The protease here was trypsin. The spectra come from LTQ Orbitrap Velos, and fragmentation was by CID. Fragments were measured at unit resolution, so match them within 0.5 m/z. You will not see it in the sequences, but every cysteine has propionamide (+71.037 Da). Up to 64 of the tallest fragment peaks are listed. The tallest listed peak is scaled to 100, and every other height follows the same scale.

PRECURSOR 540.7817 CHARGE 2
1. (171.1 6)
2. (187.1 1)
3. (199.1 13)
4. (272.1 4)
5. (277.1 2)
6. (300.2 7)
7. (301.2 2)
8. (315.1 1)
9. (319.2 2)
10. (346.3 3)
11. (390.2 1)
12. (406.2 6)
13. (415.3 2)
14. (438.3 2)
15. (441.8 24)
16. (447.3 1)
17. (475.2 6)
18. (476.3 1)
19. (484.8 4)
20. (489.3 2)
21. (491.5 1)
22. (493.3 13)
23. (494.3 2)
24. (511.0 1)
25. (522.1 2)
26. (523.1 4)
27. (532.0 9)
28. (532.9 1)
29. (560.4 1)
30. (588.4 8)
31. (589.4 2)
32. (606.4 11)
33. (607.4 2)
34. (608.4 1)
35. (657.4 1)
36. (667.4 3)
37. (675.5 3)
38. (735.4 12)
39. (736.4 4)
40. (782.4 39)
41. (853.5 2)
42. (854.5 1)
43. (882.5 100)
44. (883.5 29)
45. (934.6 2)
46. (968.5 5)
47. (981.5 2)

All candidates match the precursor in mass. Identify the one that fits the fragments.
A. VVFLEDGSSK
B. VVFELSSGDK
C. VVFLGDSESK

Candidate B, VVFELSSGDK.

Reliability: very strong
Fragment matches:
882.5	y8
883.5	y8 iso1
441.8	y8^2
199.1	b2
493.3	y5
735.4	y7
606.4	y6
532.0	p-H2O^2
171.1	a2
406.2	y4
736.4	y7 iso1
346.3	b3
675.5	b6
934.6	b9
494.3	y5 iso1
607.4	y6 iso1
319.2	y3